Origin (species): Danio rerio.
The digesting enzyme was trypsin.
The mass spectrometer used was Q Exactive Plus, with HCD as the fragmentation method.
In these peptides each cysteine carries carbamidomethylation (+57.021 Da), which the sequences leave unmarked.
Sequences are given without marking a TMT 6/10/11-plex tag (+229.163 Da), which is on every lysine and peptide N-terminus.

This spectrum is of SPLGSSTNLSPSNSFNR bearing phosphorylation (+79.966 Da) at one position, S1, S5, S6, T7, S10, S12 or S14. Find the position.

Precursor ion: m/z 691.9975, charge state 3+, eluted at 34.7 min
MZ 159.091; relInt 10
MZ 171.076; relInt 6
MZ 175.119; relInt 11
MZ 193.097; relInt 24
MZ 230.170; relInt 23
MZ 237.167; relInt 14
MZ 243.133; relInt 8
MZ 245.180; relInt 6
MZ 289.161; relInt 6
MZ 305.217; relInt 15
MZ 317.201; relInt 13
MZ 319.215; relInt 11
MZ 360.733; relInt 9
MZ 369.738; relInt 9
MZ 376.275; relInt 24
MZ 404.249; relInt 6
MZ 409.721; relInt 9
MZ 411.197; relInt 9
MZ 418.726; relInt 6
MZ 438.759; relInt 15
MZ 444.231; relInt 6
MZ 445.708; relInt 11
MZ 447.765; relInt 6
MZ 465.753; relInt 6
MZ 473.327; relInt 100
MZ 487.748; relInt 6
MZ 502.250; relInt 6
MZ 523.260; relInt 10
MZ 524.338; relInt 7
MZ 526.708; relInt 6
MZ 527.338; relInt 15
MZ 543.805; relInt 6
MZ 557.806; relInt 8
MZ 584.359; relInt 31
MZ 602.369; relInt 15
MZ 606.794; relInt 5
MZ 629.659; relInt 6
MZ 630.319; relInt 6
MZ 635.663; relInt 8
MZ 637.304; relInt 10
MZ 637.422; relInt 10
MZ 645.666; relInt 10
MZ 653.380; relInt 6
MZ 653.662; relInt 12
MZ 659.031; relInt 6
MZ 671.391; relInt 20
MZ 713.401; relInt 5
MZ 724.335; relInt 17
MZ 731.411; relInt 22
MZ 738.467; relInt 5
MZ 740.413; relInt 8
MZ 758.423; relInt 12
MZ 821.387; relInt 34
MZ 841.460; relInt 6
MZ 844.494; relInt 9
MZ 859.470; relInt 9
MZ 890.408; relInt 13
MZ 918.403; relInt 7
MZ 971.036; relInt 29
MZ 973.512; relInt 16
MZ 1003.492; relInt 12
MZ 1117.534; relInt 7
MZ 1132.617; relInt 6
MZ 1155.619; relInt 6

With the modification on S10 there is a fit to y7++ at 411.197, y6 at 724.335 and y7 at 821.387; with it on S12 there is not. S10, not T7, is consistent with b7 at 859.470 and b8 at 973.512. S10 accounts for b6 at 758.423, b7 at 859.470 and b8 at 973.512, which S6 cannot do. SPLGSSTNLS[+79.9663]PSNSFNR, with S10 as the site.

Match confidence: near certain
Labelled peaks:
175.119: y1
230.170: intact tag
289.161: y2
317.201: b1
411.197: y7++
445.708: y8-H3PO4++
502.250: y9-H3PO4++
523.260: y4
527.338: b3
584.359: b4
637.304: y5
653.380: b5-H2O
671.391: b5
724.335: y6
740.413: b6-H2O
758.423: b6
821.387: y7
841.460: b7-H2O
859.470: b7
890.408: y8-H3PO4
973.512: b8
1003.492: y9-H3PO4
1117.534: y10-H3PO4
1155.619: b10-H3PO4